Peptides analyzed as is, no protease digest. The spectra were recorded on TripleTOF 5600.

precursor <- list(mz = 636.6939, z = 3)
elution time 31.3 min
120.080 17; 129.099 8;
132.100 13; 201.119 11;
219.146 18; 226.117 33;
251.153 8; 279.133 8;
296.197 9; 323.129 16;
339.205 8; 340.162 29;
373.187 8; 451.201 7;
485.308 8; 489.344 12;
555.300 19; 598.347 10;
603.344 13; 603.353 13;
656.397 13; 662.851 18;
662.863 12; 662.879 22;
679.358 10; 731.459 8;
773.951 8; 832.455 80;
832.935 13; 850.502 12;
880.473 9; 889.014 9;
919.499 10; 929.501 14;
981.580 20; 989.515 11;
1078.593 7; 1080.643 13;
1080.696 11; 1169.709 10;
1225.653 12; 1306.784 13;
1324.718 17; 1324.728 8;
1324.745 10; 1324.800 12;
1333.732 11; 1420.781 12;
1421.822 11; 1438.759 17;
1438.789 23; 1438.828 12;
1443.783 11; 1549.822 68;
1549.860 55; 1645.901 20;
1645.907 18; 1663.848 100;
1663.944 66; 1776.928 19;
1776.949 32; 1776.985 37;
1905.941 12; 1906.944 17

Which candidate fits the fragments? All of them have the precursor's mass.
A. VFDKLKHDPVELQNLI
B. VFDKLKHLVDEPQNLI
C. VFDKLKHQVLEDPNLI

B, VFDKLKHLVDEPQNLI. Looking at matched b and y ions, we get 10 for A, 15 for B and 9 for C.

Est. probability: 99%
Matched peaks: 120.080 (Imm-F), 132.100 (y1), 219.146 (a2), 226.117 (int(PQ)), 251.153 (int(HL)), 340.162 (int(PQN)), 485.308 (int(DKLK)), 598.347 (b10^2+), 603.353 (b5), 662.863 (b11^2+), 731.459 (b6), 773.951 (y13^2+), 832.455 (b14^2+), 850.502 (b7-H2O), 880.473 (b15-NH3^2+), 889.014 (b15^2+), 981.580 (b8), 1080.643 (b9), 1324.728 (b11), 1421.822 (b12), 1549.822 (b13), 1645.901 (b14-H2O), 1663.848 (b14), 1776.949 (b15)